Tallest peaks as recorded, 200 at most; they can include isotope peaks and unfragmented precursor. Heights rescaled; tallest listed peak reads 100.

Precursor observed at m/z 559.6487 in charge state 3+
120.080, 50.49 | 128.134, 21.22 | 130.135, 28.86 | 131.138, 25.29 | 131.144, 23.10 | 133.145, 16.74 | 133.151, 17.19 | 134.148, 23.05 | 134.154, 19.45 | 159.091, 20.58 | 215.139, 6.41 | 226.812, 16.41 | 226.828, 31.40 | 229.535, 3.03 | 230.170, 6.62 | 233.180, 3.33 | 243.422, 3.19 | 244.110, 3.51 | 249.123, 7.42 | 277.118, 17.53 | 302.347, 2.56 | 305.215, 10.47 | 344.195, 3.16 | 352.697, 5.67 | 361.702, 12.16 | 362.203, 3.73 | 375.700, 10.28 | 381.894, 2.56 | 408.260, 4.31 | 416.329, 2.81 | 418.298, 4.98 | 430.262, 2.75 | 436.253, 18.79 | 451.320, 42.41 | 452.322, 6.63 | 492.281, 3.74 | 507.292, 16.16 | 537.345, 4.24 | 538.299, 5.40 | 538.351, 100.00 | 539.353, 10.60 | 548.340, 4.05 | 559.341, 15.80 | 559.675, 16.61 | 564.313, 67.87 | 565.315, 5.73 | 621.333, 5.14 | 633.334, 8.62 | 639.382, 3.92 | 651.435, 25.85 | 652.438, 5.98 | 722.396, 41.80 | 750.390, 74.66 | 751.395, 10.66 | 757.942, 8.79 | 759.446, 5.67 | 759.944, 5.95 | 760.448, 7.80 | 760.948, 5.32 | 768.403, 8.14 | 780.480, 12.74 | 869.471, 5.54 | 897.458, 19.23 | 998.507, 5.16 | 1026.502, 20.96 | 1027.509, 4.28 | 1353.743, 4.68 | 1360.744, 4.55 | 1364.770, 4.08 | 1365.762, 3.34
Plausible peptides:
1. (+304.21)-MAGWFELSK(+304.21) (99%)
Formula: C66[13C]14H123N13[15N]4O19S; Error: -0.6 ppm; Matched intensity: 76%; Cleavages seen: 8 of 8; Precursor neutral mass: 1675.924 Da
Ions assigned: [(120.080, "imm(F)"), (128.134, "tag reporter"), (130.135, "tag reporter"), (131.138, "tag reporter"), (131.144, "tag reporter"), (133.145, "tag reporter"), (133.151, "tag reporter"), (134.148, "tag reporter"), (134.154, "tag reporter"), (159.091, "imm(W)"), (249.123, "int(FE-CO)"), (277.118, "int(FE)"), (305.215, "whole tag"), (408.260, "a(1)+"), (436.253, "b(1)+"), (451.320, "y(1)+"), (452.322, "y(1)+ 13C"), (507.292, "b(2)+"), (538.351, "y(2)+"), (539.353, "y(2)+ 13C"), (564.313, "b(3)+"), (565.315, "b(3)+ 13C"), (651.435, "y(3)+"), (652.438, "y(3)+ 13C"), (722.396, "a(4)+"), (750.390, "b(4)+"), (751.395, "b(4)+ 13C"), (780.480, "y(4)+"), (869.471, "a(5)+"), (897.458, "b(5)+"), (998.507, "a(6)+"), (1026.502, "b(6)+"), (1027.509, "b(6)+ 13C")]

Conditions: Enzyme used for proteolysis: trypsin. The data come from Orbitrap Fusion Lumos.